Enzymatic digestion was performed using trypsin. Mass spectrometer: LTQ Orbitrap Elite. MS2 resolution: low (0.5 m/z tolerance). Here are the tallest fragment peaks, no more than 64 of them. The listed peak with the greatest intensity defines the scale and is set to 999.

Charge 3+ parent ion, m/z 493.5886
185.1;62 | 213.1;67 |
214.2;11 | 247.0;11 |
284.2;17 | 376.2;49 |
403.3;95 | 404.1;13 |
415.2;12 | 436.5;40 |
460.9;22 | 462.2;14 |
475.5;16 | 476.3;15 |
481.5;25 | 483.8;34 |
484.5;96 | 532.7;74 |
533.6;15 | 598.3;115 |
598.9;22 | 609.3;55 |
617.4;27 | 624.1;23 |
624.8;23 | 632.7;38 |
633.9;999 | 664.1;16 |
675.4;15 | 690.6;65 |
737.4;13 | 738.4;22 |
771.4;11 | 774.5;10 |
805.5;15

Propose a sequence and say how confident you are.
VLAMSGDPNYLHR(+6.02) - 0.99

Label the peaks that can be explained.
185.1 [a2] | 213.1 [b2] | 403.3 [y6^2+] | 532.7 [y9^2+] | 598.3 [y10^2+] | 624.8 [y11-18^2+] | 633.9 [y11^2+]